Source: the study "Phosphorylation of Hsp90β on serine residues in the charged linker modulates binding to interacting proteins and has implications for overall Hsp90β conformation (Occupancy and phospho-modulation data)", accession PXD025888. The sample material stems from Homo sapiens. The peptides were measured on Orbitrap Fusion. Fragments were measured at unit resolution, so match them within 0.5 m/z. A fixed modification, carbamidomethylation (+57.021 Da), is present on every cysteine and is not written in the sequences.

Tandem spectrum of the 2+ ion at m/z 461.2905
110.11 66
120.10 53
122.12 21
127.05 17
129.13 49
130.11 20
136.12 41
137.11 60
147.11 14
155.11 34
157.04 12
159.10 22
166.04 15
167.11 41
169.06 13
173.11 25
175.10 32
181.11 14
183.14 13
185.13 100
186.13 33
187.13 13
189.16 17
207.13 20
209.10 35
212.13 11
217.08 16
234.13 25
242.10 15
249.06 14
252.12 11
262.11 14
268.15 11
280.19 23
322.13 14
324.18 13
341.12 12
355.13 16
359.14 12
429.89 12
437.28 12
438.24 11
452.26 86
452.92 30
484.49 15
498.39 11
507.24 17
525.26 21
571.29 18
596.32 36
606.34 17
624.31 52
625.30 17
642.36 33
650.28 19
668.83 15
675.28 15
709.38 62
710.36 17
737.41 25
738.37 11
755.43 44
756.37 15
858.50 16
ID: R[+10.0083]LASSVLR[+10.0083]
How sure: 99%
Chemical formula: C26[13C]12H72N6[15N]8O11
Calculated mass: 920.5670 Da
Error: -0.6 ppm
Residues the ladder does not order: none
Interpreted peaks: 185.13 is y1 +R[+10.0083] | 571.29 is y5 | 642.36 is y6 +A | 755.43 is y7 +L | 280.19 is b2 +R[+10.0083]L | 525.26 is b5 +ASS | 624.31 is b6 +V | 737.41 is b7 +L | 167.11 is y1-18 | 262.11 is b2-18 | 507.24 is b5-18 | 606.34 is b6-18 | 252.12 is a2 | 452.26 is precursor-18(2+) | 756.37 is y7+i